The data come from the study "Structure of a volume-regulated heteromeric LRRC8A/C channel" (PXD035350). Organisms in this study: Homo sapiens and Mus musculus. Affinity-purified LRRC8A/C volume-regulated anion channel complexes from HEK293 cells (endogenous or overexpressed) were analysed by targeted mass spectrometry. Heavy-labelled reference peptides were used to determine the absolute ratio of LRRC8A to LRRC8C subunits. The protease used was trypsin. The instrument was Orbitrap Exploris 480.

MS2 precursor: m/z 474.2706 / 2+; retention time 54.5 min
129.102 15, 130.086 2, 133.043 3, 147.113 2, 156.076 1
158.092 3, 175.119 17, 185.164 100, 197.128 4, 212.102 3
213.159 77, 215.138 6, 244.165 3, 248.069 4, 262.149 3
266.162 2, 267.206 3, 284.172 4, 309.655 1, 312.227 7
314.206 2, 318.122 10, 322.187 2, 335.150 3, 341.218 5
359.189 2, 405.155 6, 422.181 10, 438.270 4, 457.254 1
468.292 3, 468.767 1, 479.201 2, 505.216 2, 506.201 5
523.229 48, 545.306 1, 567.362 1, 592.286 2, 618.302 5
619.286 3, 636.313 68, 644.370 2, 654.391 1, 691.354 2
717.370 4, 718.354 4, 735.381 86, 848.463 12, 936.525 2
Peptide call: VLVLTSC[+57.0215]R
Assignment confidence: 99%
PTMs: carbamidomethylation on C7
Elemental formula: C40H74N12O12S
Mass error: -0.4 ppm
Share of listed intensity explained: 88%
Bonds covered: 7 of 7
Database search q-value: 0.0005
What each peak is:
  133.04 imm(C(cam))
  158.09 y_1-NH3
  175.12 y_1
  185.16 a_2
  197.13 int LT-H2O
  213.16 b_2
  215.14 int LT
  248.07 int SC[+57.0215]
  309.66 y_5-H2O²⁺
  312.23 b_3
  314.21 int VLT
  318.12 y_2-NH3
  335.15 y_2
  359.19 y_6-H2O²⁺
  405.16 y_3-NH3
  422.18 y_3
  505.22 y_4-H2O
  506.20 y_4-NH3
  523.23 y_4
  618.30 y_5-H2O
  619.29 y_5-NH3
  636.31 y_5
  717.37 y_6-H2O
  718.35 y_6-NH3
  735.38 y_6
  848.46 y_7